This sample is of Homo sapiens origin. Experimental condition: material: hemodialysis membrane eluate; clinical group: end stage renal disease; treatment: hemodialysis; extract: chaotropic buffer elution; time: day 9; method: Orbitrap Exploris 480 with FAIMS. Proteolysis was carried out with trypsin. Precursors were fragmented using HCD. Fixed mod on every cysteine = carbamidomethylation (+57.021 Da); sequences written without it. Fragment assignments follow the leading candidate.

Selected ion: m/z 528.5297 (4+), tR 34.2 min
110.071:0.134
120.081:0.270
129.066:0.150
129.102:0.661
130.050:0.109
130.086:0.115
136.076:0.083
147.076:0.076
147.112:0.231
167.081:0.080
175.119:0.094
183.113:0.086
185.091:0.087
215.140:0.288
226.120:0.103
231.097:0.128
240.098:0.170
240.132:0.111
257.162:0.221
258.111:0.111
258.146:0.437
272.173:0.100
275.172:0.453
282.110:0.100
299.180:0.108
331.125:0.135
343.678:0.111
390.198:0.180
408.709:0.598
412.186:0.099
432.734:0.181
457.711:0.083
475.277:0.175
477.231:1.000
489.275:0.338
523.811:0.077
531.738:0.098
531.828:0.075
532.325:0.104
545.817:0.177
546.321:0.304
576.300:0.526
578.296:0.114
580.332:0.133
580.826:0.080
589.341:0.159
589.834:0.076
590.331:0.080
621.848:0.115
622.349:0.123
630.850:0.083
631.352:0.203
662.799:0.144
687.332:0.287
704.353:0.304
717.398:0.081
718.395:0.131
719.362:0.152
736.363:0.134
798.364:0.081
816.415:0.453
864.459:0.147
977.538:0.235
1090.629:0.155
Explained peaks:
  147.112 y(1)
  275.172 y(2)
  390.198 y(3)
  477.231 y(4)
  576.300 y(5)
  704.353 y(6)
  864.459 b(7)
  432.734 b(7)²⁺
  977.538 b(8)
  489.275 b(8)²⁺
  1090.629 b(9)
  545.817 b(9)²⁺
  589.341 b(10)²⁺
  129.102 y(1)-H2O
  130.086 y(1)-NH3
  257.162 y(2)-H2O
  258.146 y(2)-NH3
  687.332 y(6)-NH3
  343.678 y(6)-H2O²⁺
  590.331 b(5)-NH3
  718.395 b(6)-H2O
  580.332 b(10)-H2O²⁺
  580.826 b(10)-NH3²⁺
  630.850 b(11)-H2O²⁺
  631.352 b(11)-NH3²⁺
  231.097 int. TE
  240.098 int. EQ-H2O
  258.111 int. EQ
  331.125 int. SDQ
  110.071 imm. H
Candidate sequences:
- LKEVHEQLLSTEQVSDQK (99%)
Theoretical neutral mass: 2110.0906 Da | Intensity explained: 60% | Bond coverage: 10 of 17 | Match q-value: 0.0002 | Protein match: Multimerin-1 (MMRN1, Q13201) | Location: 513-530 | Protein's organism: Homo sapiens | Observed mass: 2110.090 Da | Stretches of unproven order: L1-Q7, T11-E12